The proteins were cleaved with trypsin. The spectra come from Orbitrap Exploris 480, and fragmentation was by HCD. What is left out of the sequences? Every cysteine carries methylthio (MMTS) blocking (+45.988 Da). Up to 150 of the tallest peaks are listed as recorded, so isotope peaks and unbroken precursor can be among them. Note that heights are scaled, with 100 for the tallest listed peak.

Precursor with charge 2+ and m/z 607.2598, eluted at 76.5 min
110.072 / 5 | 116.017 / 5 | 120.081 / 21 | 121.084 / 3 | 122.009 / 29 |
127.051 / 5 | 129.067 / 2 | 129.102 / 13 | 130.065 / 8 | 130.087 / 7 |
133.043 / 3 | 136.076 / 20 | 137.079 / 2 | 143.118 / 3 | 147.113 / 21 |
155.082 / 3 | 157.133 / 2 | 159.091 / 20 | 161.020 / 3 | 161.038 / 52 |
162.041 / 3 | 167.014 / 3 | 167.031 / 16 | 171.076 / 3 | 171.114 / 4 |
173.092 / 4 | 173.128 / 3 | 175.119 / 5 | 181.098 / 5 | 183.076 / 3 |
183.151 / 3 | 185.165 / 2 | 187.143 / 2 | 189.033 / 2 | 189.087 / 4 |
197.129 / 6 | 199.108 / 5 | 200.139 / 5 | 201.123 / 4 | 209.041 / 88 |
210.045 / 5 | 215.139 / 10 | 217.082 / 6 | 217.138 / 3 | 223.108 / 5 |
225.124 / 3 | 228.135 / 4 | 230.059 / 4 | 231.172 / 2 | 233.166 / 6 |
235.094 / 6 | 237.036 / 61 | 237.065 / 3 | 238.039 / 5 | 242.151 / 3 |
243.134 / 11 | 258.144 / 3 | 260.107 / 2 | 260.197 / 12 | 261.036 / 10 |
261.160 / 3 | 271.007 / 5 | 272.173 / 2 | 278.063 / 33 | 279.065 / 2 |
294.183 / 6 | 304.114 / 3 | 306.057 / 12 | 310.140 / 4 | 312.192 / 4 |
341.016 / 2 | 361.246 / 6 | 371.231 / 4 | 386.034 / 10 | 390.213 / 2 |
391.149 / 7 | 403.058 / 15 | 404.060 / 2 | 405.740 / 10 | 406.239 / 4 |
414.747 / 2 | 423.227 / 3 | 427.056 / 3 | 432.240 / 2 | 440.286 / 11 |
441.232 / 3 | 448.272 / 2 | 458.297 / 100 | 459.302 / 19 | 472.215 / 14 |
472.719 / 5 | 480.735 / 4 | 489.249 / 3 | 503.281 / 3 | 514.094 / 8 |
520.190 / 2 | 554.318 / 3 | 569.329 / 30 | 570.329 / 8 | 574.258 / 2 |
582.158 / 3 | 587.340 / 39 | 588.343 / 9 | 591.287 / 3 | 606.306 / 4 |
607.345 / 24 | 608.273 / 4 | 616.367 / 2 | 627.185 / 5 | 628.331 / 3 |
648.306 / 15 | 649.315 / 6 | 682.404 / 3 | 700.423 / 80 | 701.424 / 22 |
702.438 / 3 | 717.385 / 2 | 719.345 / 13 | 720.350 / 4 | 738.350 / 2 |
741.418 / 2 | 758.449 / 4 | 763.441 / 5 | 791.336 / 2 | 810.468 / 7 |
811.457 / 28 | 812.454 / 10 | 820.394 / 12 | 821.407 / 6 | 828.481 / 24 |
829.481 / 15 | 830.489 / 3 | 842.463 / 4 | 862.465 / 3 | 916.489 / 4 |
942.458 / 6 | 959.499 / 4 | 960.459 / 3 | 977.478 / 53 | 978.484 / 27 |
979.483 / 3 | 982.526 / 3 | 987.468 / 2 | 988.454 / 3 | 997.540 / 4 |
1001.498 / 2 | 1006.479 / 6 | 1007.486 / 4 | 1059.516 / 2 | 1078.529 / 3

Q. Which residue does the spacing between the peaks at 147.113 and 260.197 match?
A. gap=113.084; residue=leucine or isoleucine (L/I); residue mass=113.084

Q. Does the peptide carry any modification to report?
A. No.

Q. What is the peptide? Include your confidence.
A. SCCQLEPTLK [99%]

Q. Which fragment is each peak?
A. 129.102 -> y1-H2O, 130.087 -> y1-NH3, 147.113 -> y1, 171.114 -> int PT-CO, 181.098 -> int PT-H2O, 187.143 -> int TL-CO, 197.129 -> int TL-H2O, 199.108 -> int PT, 209.041 -> a2, 210.045 -> a2 13C, 215.139 -> int TL, 225.124 -> int LE-H2O, 237.036 -> b2, 238.039 -> b2 13C, 242.151 -> int QL, 243.134 -> int LE, 260.197 -> y2, 278.063 -> int CQ, 279.065 -> int CQ 13C, 294.183 -> int PTL-H2O, 312.192 -> int PTL, 361.246 -> y3, 386.034 -> b3, 391.149 -> int CQL, 405.740 -> y7-H2O 2+, 406.239 -> y7-H2O 2+ 13C, 414.747 -> y7 2+, 427.056 -> int CCQ, 440.286 -> y4-H2O, 441.232 -> int LEPT, 458.297 -> y4, 459.302 -> y4 13C, 489.249 -> y8 2+, 514.094 -> b4, 520.190 -> int CQLE, 569.329 -> y5-H2O, 570.329 -> y5-H2O 13C, 587.340 -> y5, 588.343 -> y5 13C, 700.423 -> y6, 701.424 -> y6 13C, 810.468 -> y7-H2O, 811.457 -> y7-NH3, 812.454 -> y7-NH3 13C, 828.481 -> y7, 829.481 -> y7 13C, 830.489 -> y7 13C2, 960.459 -> y8-NH3, 977.478 -> y8, 978.484 -> y8 13C, 979.483 -> y8 13C2